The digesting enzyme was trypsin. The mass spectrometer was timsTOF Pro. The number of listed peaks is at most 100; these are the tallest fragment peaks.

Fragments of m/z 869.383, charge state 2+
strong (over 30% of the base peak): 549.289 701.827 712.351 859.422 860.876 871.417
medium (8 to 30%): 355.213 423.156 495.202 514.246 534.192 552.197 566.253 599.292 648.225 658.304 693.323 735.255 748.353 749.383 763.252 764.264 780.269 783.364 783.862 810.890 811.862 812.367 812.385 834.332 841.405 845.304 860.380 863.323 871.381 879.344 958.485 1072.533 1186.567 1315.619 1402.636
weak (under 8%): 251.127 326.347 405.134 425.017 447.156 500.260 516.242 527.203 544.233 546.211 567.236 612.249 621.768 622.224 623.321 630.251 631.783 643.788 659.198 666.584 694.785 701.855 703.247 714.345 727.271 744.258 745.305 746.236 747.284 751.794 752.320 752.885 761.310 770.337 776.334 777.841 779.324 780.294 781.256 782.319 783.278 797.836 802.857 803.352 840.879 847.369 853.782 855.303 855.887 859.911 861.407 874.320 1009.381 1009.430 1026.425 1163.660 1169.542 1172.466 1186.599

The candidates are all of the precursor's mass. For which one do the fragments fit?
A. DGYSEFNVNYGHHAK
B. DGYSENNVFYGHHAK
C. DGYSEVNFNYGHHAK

Answer: B, DGYSENNVFYGHHAK. Matched b and y ion counts: 13 for A, 18 for B and 13 for C.

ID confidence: 99%
Fragment annotation: 859.422 [y7], 712.351 [y6], 860.876 [precursor-NH3²⁺], 549.289 [y5], 701.827 [y12²⁺], 1072.533 [y9], 355.213 [y3], 958.485 [y8], 879.344 [b8], 1186.567 [y10], 534.192 [b5-H2O], 763.252 [b7-NH3], 860.380 [precursor-H2O²⁺], 552.197 [b5], 693.323 [y12-NH3²⁺], 658.304 [y11²⁺], 423.156 [b4], 783.364 [y13²⁺], 648.225 [b6-H2O], 780.269 [b7], 1402.636 [y12], 1315.619 [y11], 811.862 [y14²⁺], 1026.425 [b9], 405.134 [b4-H2O], 803.352 [y14-NH3²⁺], 1169.542 [y10-NH3], 1172.466 [b10-NH3], 802.857 [y14-H2O²⁺], 1009.381 [b9-NH3], 751.794 [b13-H2O²⁺]